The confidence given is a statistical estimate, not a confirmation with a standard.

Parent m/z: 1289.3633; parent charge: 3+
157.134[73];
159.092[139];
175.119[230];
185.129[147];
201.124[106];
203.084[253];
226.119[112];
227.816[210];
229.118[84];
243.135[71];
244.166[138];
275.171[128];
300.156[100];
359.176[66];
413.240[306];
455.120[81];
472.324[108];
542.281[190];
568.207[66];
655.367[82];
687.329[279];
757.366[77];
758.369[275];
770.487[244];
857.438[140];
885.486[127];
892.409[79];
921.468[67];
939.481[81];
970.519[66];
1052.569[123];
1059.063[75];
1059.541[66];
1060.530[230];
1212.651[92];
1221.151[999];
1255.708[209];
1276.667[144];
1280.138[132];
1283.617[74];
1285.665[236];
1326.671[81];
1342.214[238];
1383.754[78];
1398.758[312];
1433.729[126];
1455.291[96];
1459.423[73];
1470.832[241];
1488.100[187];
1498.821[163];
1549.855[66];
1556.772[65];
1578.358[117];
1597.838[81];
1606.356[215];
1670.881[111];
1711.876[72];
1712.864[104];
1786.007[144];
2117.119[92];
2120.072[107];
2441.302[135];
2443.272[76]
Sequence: LALDLEGGTSIILEPQVSEDTTISKEQLDQAVAIIR
Conf.: probable, 90%
Modified residues: none | Theoretical neutral mass: 3865.0572 Da | Share of listed intensity explained: 56% | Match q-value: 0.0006 | Observed mass: 3865.068 Da | Order not fixed by the main ion series: L1-A2, L3-D4, G7-T9, P15-V17, S18-D20, T21-I23, S24-K25, E26-D29, Q30-V32, A33-I35
Matched peaks: 157.134 = a2+, 175.119 = y1+, 185.129 = b2+, 201.124 = int(SI), 226.119 = int(PQ), 229.118 = int(LD), 243.135 = int(LE), 300.156 = int(ALD), 413.240 = b4+, 472.324 = y4+, 655.367 = b6+, 770.487 = y7+, 939.481 = b10-H2O+, 1052.569 = b11-H2O+, 1059.063 = y19++, 1221.151 = y22++, 1255.708 = y11+, 1276.667 = y23-H2O++, 1285.665 = y23++, 1342.214 = y24++, 1398.758 = y25++, 1455.291 = y26++, 1470.832 = y13+, 1498.821 = y27++, 1597.838 = y30-NH3++, 1606.356 = y30++, 1670.881 = y31++, 1786.007 = y16+, 2117.119 = y19+, 2441.302 = y22+

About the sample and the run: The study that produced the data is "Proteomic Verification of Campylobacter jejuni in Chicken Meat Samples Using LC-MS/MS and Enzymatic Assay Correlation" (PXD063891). Recorded for this sample: material: bacterial colonies isolated from retail chicken meat; medium: selective agar, microaerobic, 37 °C; extract: whole-cell lysate, in-gel trypsin digest. Digestion: trypsin. The mass spectrometer used for acquisition was Orbitrap Exploris 240.